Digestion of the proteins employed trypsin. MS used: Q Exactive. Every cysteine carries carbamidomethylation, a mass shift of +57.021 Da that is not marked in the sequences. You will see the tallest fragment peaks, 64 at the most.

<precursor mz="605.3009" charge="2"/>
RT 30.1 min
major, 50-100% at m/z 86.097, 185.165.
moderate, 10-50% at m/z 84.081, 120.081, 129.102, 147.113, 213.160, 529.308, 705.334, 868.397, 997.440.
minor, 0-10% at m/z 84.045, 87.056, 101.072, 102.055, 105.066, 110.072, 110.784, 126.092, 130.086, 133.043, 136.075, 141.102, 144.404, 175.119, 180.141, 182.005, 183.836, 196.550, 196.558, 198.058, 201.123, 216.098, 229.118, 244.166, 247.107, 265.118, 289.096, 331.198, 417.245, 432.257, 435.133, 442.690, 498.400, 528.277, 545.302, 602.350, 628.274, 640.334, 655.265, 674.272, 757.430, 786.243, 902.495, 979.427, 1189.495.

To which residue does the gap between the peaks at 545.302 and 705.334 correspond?
The gap comes to 160.032. The residue that fits is cysteine (C) with carbamidomethylation, residue mass 160.031.

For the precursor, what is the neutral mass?
In daltons, 1208.587, from (m/z − 1.00728) × 2.

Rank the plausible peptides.
LVEYCQNGVK
Assignment confidence: high
Also possible: nothing close

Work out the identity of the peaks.
a2+ = 185.165, L/I immonium = 86.097, b2+ = 213.160, y8+ = 997.440, y7+ = 868.397, y6+ = 705.334, y1-H2O+ = 129.102, K-NH3 immonium = 84.081, y1+ = 147.113, y4+ = 417.245, E-H2O immonium = 84.045, int VE = 229.118, Y immonium = 136.075, C(cam) immonium = 133.043, y1-NH3+ = 130.086, y5-NH3+ = 528.277, E immonium = 102.055, Q immonium = 101.072, y5+ = 545.302, int VE-CO = 201.123, y8-H2O+ = 979.427, N immonium = 87.056, int CQ = 289.096

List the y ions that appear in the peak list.
y1, y4, y5, y6, y7 and y8.

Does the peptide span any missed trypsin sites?
None.

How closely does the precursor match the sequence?
The computed m/z is 605.3003; the error is therefore +1.1 ppm.

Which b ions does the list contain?
b2.